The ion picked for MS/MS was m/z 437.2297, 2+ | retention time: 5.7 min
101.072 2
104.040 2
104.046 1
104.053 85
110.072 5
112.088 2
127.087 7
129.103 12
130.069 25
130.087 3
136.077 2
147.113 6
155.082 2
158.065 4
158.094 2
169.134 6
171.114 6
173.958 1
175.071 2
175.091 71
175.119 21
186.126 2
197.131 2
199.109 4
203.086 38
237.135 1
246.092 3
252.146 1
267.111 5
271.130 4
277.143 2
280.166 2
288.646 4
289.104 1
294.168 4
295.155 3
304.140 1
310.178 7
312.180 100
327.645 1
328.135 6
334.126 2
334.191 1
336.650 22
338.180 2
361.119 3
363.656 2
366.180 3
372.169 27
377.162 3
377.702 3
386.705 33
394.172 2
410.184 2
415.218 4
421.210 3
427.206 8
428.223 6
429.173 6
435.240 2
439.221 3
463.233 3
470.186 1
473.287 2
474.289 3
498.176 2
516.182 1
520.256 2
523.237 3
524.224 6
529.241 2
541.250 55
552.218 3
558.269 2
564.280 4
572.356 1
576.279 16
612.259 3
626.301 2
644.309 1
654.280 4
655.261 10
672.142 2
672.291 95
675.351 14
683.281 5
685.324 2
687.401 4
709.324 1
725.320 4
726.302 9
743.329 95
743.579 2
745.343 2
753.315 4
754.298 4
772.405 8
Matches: {"TPVHEYK": 0.90}
Precursor mass error: +6.4 ppm
Share of listed intensity explained: 15%
Backbone bonds with an ion: 6 of 6
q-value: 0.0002
Protein: CRISPR type III-associated RAMP protein Cmr6 (DEACI_0428, A0A8S0X0X0)
Precursor neutral mass: 872.445 Da
Order taken from the database: none
Matched peaks: 386.71: y6++, 576.28: y4, 675.35: y5, 129.10: y1-H2O, 772.41: y6, 310.18: y2, 428.22: p-H2O++, 147.11: y1, 171.11: a2, 110.07: imm H, 199.11: b2, 288.65: y4++, 564.28: b5, 130.09: y1-NH3, 439.22: y3, 421.21: y3-H2O, 377.70: y6-H2O++, 338.18: y5++, 435.24: b4, 280.17: b3-H2O, 558.27: y4-H2O, 136.08: imm Y, 709.32: b6-H2O
Likely also present: MAMNDHR (2+), giving 175.12: y1, 203.09: b2, 312.18: y2, 334.13: b3, 427.21: y3, 541.25: y4, 672.29: y5, 743.33: y6

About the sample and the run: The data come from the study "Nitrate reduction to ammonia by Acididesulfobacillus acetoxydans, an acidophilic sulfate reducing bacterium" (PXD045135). Species of origin: Acididesulfobacillus acetoxydans. Acididesulfobacillus acetoxydans, an acidophilic sulfate reducer, was grown with nitrate or sulfate as electron acceptor to find enzymes of dissimilatory nitrate reduction to ammonium. Comparative proteomics of four biological replicates per condition was performed. Sample details: strain: DSM 29876; material: cells; medium: anoxic basal medium with glycerol and yeast extract; time: mid-exponential phase; treatment: sulfate as electron acceptor (20 mM sulfate). Enzymatic digestion was performed using trypsin. Instrument used: Orbitrap Exploris 480. Fragmentation used: HCD.